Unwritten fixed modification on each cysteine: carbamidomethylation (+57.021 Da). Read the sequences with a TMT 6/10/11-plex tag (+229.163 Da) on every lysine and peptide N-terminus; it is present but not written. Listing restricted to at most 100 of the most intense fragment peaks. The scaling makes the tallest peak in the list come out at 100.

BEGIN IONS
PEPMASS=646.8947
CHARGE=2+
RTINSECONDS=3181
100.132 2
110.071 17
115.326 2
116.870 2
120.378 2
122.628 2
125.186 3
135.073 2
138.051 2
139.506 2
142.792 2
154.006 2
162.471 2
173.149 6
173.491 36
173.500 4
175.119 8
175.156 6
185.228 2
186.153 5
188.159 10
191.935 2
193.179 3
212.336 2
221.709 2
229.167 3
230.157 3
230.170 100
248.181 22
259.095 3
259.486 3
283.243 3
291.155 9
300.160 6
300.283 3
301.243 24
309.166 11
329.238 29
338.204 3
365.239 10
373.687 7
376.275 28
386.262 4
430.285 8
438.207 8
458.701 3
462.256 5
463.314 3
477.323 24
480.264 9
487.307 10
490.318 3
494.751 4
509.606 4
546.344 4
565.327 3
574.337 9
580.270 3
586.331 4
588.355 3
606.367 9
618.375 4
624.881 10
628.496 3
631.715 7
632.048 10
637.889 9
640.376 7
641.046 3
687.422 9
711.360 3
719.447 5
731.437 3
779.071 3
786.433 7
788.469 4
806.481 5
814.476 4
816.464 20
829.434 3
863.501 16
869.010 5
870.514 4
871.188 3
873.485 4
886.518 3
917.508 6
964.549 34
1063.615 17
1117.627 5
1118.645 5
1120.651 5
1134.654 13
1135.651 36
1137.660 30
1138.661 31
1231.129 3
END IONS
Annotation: y1 at 376.275 | y2 at 477.323 | y3 at 606.367 | y4 at 719.447 | y5 at 806.481 | y6 at 863.501 | y7 at 964.549 | b1 at 329.238 | b2 at 430.285 | b3 at 487.307 | b4 at 574.337 | b5 at 687.422 | b6 at 816.464 | b7 at 917.508 | y3-H2O at 588.355 | y5-H2O at 788.469 | a1 at 301.243 | a4 at 546.344 | precursor-H2O++ at 637.889 | whole tag at 230.170
Peptide call: VTGSLETK
ID confidence: very high, 99%
Monoisotopic mass: 1291.7753 Da | Precursor error: -0.4 ppm | Matched intensity: 42% | Bonds covered: 7 of 7 | Measured neutral mass: 1291.775 Da

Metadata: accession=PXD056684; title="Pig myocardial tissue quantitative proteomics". Derived from Sus scrofa domesticus. The sample: strain: Large White; material: myocardial tissue. Protein cleavage by trypsin. Spectra from Orbitrap Fusion, fragmentation method HCD.